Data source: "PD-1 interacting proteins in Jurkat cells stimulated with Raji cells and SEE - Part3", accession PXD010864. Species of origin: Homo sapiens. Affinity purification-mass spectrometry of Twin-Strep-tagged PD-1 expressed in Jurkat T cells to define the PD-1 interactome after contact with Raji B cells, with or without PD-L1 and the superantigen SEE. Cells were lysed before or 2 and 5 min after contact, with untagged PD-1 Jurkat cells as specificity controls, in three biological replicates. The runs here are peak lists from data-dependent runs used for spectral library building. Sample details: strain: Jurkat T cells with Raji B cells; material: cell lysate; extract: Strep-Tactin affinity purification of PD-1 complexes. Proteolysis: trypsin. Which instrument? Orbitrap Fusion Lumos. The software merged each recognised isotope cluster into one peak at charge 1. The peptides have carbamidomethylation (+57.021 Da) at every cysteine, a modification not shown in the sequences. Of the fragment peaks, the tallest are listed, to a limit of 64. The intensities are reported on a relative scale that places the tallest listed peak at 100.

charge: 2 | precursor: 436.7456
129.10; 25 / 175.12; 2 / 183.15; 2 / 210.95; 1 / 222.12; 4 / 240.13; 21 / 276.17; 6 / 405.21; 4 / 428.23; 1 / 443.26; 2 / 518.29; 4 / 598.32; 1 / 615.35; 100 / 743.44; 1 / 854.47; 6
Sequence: EKPIETR
Probability: 95%
Chemical formula: C37H65N11O13
Precursor error: +0.4 ppm
Share of listed intensity explained: 77%
Backbone bonds with an ion: 6 of 6
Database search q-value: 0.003
Residues the ladder does not order: none
Fragment annotation:
y1	175.12
b2-H2O	240.13
y2	276.17
y3	405.21
y4	518.29
y5-NH3	598.32
y5	615.35
y6	743.44